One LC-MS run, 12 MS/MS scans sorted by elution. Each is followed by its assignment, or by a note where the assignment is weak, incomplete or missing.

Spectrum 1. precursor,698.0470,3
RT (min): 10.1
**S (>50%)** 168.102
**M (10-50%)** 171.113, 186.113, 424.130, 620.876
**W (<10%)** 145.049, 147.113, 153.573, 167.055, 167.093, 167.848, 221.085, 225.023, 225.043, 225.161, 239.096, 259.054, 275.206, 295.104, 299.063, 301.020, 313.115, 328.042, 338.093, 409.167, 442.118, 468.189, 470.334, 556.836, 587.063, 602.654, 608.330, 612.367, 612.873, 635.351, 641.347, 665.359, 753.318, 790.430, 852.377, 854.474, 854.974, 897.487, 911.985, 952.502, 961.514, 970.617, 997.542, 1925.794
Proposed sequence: VAVDGH(+57.02)TDNRPIRSELKK
Confidence: 30%
Close rivals: VAVDGHTD(+57.02)NRPIRSELKK - 10%
Localization is not certain.
Fragment ions for the first candidate:
147.11,y1
275.21,y2
970.62,y8
620.88,y10 2+
854.47,y14 2+
911.99,y15 2+
961.51,y16 2+
641.35,y16 3+
171.11,b2
852.38,b8
612.37,y10-NH3 2+
952.50,y16-H2O 2+
612.87,y10-NH3 2+ 13C
854.97,y14 2+ 13C

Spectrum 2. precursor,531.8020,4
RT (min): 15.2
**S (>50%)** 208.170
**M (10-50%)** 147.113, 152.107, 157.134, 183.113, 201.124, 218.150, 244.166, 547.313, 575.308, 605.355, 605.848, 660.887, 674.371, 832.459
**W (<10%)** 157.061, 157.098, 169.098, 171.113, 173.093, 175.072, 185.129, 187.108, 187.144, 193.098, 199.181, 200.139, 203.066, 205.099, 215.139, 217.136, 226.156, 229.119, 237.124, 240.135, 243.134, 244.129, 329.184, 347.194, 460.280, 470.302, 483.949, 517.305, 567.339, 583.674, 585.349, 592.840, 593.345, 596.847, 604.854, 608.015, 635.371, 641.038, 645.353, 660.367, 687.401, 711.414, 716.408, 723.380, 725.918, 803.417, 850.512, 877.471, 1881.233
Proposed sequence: ILARQERPEVKEVDIEAK at M+1
Confidence: 99%
Close rivals: none
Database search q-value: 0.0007
Fragment ions:
147.11,y1
218.15,y2
347.19,y3
460.28,y4
575.31,y5
674.37,y6
803.42,y7
711.41,b6
547.31,b9 2+
596.85,b10 2+
660.89,b11 2+
483.95,b12 3+
832.46,b14 2+
200.14,y2-H2O
201.12,y2-NH3
329.18,y3-H2O
716.41,b12-H2O 2+
199.18,a2

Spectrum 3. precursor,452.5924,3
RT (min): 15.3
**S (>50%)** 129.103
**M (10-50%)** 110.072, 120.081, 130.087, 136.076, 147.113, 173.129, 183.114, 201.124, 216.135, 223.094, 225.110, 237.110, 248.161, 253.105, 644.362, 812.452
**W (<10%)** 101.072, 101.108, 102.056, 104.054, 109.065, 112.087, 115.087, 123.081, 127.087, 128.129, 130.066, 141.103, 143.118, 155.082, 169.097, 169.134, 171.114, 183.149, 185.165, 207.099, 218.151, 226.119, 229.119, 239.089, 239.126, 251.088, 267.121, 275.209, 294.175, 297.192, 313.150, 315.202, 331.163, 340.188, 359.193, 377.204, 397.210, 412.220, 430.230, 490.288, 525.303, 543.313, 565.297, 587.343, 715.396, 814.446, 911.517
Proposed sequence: LDSKVPAGPLETK at M+1
Confidence: 99%
Close rivals: none
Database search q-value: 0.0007
Fragment ions:
147.11,y1
248.16,y2
377.20,y3
490.29,y4
587.34,y5
294.18,y5 2+
644.36,y6
715.40,y7
812.45,y8
911.52,y9
229.12,b2
543.31,b5
129.10,y1-H2O
130.09,y1-NH3
359.19,y3-H2O
525.30,b5-H2O
201.12,a2
226.12,int. PAG
297.19,int. SKV-H2O
313.15,int. DSK-H2O
315.20,int. SKV
331.16,int. DSK
340.19,int. PLE
397.21,int. GPLE
430.23,int. DSKV
565.30,int. PAGPLE
101.11,Imm-K
102.06,Imm-E

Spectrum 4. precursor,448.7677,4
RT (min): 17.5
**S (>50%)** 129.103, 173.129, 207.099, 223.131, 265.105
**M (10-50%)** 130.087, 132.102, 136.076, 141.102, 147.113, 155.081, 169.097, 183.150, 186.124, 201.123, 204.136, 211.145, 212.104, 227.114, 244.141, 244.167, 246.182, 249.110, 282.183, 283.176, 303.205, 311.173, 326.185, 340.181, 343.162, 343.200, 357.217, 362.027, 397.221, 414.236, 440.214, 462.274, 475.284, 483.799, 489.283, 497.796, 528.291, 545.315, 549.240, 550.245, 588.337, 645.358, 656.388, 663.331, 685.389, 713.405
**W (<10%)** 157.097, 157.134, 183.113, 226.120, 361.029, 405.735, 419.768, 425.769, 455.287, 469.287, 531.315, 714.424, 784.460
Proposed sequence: SRIGNK(+57.02)PIAIPGGVEVK
Confidence: 75%
Close rivals: none
Fragment ions:
147.11,y1
246.18,y2
531.32,y5
588.34,y6
685.39,y7
343.20,y7 2+
244.14,b2
528.29,b5
713.41,b6
405.74,b7 2+
462.27,b8 2+
497.80,b9 2+
129.10,y1-H2O
130.09,y1-NH3
357.22,y3-H2O
227.11,b2-NH3
397.22,b4-NH3
489.28,b9-NH3 2+
212.10,int. PGG
282.18,int. PIA
311.17,int. PGGV
343.16,int. GGVE
440.21,int. PGGVE

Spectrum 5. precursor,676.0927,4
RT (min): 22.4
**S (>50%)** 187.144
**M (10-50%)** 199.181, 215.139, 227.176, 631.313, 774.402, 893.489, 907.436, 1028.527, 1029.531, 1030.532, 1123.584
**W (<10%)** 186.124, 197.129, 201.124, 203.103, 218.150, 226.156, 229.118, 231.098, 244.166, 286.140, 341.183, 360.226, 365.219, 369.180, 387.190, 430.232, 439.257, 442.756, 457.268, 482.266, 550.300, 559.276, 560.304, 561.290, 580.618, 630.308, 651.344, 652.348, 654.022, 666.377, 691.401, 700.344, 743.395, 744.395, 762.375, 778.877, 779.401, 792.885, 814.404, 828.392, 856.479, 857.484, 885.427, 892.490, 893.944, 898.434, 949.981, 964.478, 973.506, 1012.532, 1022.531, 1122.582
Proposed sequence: PVYQYRGYRTDGGAATGIVDAENVK at M+1
Confidence: 90%
Close rivals: none
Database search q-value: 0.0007
Fragment ions:
360.23,y3
560.30,y5
774.40,y7
651.34,y14 2+
197.13,b2
700.34,b11 2+
792.89,b14 2+
828.39,b15 2+
907.44,b17 2+
1028.53,y10-NH3
898.43,b17-H2O 2+
1029.53,y10-NH3 13C

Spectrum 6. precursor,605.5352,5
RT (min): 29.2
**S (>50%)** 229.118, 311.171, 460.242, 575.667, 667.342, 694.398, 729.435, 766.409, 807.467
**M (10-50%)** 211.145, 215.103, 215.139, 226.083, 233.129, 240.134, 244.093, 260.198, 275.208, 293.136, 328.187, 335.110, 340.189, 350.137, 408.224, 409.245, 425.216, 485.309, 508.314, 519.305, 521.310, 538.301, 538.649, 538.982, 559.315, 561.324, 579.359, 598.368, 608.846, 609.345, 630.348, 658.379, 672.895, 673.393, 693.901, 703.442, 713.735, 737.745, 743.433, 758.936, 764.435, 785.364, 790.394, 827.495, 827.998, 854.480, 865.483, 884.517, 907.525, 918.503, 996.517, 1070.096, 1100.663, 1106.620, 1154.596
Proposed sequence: GTVRALPAKEHIALPVNEQMVVELYSR at M+3
Confidence: 80%
Close rivals: GTVRALPAKEHIALPVNEQ(+0.98)MVVELYSR at M+2 - 5%
Either deamidation, or the instrument picked a heavier isotope.
Fragment ions for the first candidate:
425.22,y3
538.30,y4
667.34,y5
766.41,y6
865.48,y7
996.52,y8
598.37,b6
672.90,b13 2+
729.44,b14 2+
827.50,b16 2+
884.52,b17 2+
1154.60,y20-H2O 2+
240.13,b3-H2O
311.17,int. PVN
328.19,int. VVE
673.39,b13 2+ 13C
828.00,b16 2+ 13C

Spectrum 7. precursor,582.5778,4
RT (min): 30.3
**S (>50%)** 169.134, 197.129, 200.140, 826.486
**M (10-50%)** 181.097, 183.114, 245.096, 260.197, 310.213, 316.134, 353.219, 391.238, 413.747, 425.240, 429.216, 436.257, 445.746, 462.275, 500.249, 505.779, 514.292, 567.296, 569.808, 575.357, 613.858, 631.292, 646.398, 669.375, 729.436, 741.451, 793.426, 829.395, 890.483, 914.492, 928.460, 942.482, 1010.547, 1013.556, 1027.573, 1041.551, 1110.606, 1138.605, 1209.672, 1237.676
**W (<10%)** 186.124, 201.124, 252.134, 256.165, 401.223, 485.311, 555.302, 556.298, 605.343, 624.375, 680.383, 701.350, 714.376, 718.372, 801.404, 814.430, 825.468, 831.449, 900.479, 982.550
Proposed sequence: AKPVIDMIRGQQVPM(+15.99)ALAMLK at M+1
Confidence: 99%
Close rivals: none
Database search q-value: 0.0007
Fragment ions:
260.20,y2
391.24,y3
462.28,y4
575.36,y5
646.40,y6
793.43,y7
890.48,y8
445.75,y8 2+
200.14,b2
624.38,b6
1209.67,b11
605.34,b11 2+
669.38,b12 2+
729.44,y7-CH4SO
826.49,y8-CH4SO
413.75,y8-CH4SO 2+
900.48,y16-H2O 2+
183.11,b2-NH3
256.17,int. ALA
310.21,int. PVI
316.13,int. PM(+15.99)A
425.24,int. PVID
429.22,int. PM(+15.99)AL
631.29,int. PM(+15.99)ALAM

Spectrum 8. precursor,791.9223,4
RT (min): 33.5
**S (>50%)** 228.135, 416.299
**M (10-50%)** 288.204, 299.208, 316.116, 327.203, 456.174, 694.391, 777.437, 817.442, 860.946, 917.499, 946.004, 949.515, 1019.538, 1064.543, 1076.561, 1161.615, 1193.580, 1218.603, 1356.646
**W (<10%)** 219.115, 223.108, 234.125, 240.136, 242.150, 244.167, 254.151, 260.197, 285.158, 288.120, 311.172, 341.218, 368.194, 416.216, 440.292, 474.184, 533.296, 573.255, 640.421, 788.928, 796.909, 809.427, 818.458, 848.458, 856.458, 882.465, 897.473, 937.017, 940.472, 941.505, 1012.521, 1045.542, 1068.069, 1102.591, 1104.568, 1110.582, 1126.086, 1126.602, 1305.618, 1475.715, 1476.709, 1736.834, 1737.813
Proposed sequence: GVAVISAEDAVNFGLSGPTLRGSGVDYDLRK at M+1
Confidence: 99%
Close rivals: none
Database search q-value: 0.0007
Fragment ions:
416.30,y3
694.39,y5
809.43,y6
788.93,y14 2+
817.44,y15 2+
860.95,y16 2+
917.50,y17 2+
946.00,y18 2+
1019.54,y19 2+
1076.56,y20 2+
1126.09,y21 2+
1161.62,y22 2+
228.14,b3
327.20,b4
440.29,b5
1012.52,b11
937.02,y18-H2O 2+
299.21,a4
285.16,int. AVN
288.12,int. SAE
316.12,int. AED

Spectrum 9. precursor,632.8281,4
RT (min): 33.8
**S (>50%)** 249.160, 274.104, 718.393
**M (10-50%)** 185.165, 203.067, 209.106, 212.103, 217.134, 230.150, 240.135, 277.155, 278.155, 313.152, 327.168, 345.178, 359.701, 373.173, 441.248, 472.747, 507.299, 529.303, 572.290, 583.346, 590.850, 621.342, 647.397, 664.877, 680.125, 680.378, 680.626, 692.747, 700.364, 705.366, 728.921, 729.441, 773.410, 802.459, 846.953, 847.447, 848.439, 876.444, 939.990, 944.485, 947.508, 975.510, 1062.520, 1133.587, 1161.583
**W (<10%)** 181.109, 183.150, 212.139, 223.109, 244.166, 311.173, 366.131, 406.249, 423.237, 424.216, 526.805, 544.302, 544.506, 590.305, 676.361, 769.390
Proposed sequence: LYSDAVWFWRISEGVPNTKMK at M+1
Confidence: 99%
Close rivals: none
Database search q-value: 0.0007
Fragment ions:
278.16,y2
406.25,y3
507.30,y4
621.34,y5
311.17,y5 2+
718.39,y6
359.70,y6 2+
240.14,y6 3+
680.38,y12 2+
773.41,y13 2+
846.95,y14 2+
939.99,y15 2+
277.16,b2
249.16,a2
274.10,int. SDA
313.15,int. PNT
366.13,int. YSD
373.17,int. SDAV
441.25,int. PNTK
572.29,int. PNTKM
847.45,y14 2+ 13C

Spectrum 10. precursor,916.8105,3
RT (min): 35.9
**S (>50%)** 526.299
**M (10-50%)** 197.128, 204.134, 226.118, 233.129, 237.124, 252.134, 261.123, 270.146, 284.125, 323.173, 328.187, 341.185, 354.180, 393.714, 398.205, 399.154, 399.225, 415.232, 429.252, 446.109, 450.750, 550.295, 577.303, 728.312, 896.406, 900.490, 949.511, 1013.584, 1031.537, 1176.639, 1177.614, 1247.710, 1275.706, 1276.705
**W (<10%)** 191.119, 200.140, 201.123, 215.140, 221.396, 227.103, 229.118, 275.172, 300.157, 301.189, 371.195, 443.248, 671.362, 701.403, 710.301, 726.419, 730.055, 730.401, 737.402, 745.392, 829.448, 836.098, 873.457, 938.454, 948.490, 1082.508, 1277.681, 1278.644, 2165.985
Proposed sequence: VDLAVADLEPEPQQ(+0.98)GAQFLTVPPGAGK
Confidence: 30%
Close rivals: VDLAVADLEPEPQ(+0.98)QGAQFLTVPPGAGK - 25%; VDLAVADLEPEPQQGAQ(+0.98)FLTVPPGAGK - 25%; VDLAVADLEPEPQQGAQFLTVPPGAGK at M+1 - 10%
Either deamidation, or the instrument picked a heavier isotope.
Fragment ions for the first candidate:
204.13,y2
275.17,y3
526.30,y6
726.42,y8
328.19,b3
399.23,b4

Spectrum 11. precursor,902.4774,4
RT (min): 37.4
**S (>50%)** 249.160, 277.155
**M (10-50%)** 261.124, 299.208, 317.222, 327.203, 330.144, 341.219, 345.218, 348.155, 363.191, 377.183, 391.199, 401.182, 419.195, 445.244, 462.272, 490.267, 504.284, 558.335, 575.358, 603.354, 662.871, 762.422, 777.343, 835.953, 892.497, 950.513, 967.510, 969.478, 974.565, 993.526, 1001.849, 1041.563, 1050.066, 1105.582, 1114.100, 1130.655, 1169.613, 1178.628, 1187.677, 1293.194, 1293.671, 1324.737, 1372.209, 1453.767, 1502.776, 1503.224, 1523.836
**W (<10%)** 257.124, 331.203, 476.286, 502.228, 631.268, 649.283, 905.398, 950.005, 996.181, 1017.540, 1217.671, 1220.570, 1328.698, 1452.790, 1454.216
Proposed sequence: IYVGGLPYSATEQQLSDLFAQHGGVASARIITDK at M+1
Confidence: 98%
Close rivals: none
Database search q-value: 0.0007
Fragment ions:
363.19,y3
249.16,y6 3+
974.57,y9
1130.66,y11
1187.68,y12
1324.74,y13
662.87,y13 2+
1452.79,y14
1523.84,y15
762.42,y15 2+
835.95,y16 2+
892.50,y17 2+
950.01,y18 2+
993.53,y19 2+
1050.07,y20 2+
1114.10,y21 2+
1328.70,y25 2+
1372.21,y26 2+
1001.85,y28 3+
277.16,b2
490.27,b5
603.35,b6
950.51,b9
1041.56,y20-NH3 2+
1105.58,y21-NH3 2+
1169.61,y22-NH3 2+
462.27,a5
575.36,a6
257.12,int. QQ
261.12,int. PY
327.20,int. VGGL
330.14,int. PYS-H2O
348.16,int. PYS
377.18,int. YVGG
419.20,int. PYSA
649.28,int. PYSATE

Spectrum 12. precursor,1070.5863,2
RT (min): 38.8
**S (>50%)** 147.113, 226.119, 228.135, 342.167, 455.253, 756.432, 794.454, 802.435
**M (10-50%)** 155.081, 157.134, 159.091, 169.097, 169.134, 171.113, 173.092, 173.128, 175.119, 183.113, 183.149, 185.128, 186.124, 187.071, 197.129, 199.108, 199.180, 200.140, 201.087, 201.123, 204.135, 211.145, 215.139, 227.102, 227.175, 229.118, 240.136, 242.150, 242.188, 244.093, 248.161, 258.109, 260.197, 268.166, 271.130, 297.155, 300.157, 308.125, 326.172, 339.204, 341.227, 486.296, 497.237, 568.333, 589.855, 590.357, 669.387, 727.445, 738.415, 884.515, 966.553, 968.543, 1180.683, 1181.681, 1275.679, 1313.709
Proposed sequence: (+27.99)-LEALLTSAAATAAEPEVAAKGK
Confidence: 40%
Close rivals: none
Fragment ions:
147.11,y1
204.14,y2
1313.71,y14
271.13,b2
342.17,b3
455.25,b4
568.33,b5
669.39,b6
186.12,y2-H2O

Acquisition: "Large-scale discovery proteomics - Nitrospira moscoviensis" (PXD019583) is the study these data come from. In terms of species, the sample is from Nitrospira moscoviensis. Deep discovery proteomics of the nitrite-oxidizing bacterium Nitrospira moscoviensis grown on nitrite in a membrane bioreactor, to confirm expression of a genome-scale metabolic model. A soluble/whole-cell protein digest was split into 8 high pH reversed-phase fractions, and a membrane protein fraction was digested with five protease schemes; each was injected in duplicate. Experimental condition: strain: M-1; genome: NZ_CP011801.1; material: cells; medium: NOB mineral salts medium with nitrite; setting: membrane bioreactor, steady state; extract: membrane protein fraction (DDM solubilised). For digestion, trypsin was used. For these measurements the instrument was Q Exactive.